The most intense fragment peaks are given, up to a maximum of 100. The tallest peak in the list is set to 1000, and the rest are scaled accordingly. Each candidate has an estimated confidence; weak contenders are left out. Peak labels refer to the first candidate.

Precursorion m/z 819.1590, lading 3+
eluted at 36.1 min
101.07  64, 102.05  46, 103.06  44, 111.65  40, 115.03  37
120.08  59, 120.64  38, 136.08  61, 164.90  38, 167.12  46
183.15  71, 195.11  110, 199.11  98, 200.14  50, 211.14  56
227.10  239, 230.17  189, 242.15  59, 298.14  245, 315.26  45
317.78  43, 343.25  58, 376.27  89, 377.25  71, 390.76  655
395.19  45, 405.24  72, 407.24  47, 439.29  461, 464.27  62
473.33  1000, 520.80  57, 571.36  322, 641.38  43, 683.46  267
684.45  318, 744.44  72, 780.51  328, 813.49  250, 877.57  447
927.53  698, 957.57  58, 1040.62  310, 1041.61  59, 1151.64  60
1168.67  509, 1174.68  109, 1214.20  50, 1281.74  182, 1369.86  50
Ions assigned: 376.27 [y1 +K[TMT6plex]], 473.33 [y2 +P], 683.46 [y4 +PI], 780.51 [y5 +P], 390.76 [y5(2+)], 877.57 [y6 +P], 439.29 [y6(2+)], 343.25 [b1 +[TMT6plex]-L], 571.36 [b3 +LD], 684.45 [b4 +L], 813.49 [b5 +E], 927.53 [b6 +N], 1040.62 [b7 +I], 1168.67 [b8 +Q], 1281.74 [b9 +I], 1151.64 [b8-17], 315.26 [a1], 167.12 [int PP-28], 183.15 [int IP-28], 195.11 [int PP], 199.11 [int PE-28], 211.14 [int IP], 227.10 [int PE], 242.15 [int IQ], 298.14 [int PEA], 395.19 [int PEAP], 101.07 [Q immonium], 102.05 [E immonium], 230.17 [intact tag]
Call: [TMT6plex]-LLDLENIQIPEAPPPIPK[TMT6plex]
Match probability: 99%
Modified residues: a TMT 6/10/11-plex tag on the N-terminus and a TMT 6/10/11-plex tag on K18
Chemical formula: C109[13C]8H193N23[15N]2O31
Monoisotopic mass: 2454.4503 Da
Precursor mass error: +2.0 ppm
Bonds covered: 13 of 17
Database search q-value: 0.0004
From protein: Engulfment and cell motility 2 (ELMO2, A0A8V0YUQ4)
Location: 705-722
Protein's organism: Gallus gallus
Neutral mass: 2454.455 Da
Order not shown by the fragments: L2-D3, P10-A12, P15-I16

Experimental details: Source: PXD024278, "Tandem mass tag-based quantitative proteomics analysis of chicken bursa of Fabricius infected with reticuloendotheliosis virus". organism=Gallus gallus. Protease for the digest: trypsin. Spectra were acquired by HCD fragmentation; the instrument was Q Exactive Plus.